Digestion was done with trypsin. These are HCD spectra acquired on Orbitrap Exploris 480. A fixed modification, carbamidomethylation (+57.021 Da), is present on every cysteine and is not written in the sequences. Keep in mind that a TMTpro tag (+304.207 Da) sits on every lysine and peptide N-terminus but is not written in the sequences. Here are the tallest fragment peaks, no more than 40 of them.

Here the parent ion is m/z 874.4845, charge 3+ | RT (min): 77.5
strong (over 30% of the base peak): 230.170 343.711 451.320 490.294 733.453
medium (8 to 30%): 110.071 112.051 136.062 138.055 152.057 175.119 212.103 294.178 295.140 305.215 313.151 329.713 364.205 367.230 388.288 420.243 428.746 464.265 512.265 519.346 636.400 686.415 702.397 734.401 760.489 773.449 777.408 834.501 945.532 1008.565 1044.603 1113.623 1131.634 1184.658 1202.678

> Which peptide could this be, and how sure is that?
GQPVSTAVSAPNTVSSTPGQK (99%)

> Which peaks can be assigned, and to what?
212.103: int PN | 295.140: int PNT-H2O | 305.215: whole tag | 313.151: int PNT | 367.230: y(4)++ | 451.320: y(1) | 490.294: b(2) | 636.400: y(3) | 686.415: b(4) | 733.453: y(4) | 773.449: b(5) | 834.501: y(5) | 945.532: b(7) | 1008.565: y(7) | 1044.603: b(8) | 1113.623: b(9)-H2O | 1131.634: b(9) | 1184.658: b(10)-H2O | 1202.678: b(10)

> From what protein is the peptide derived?
Nucleosome-remodeling factor subunit BPTF (BPTF, Q12830), residues 2225 to 2245.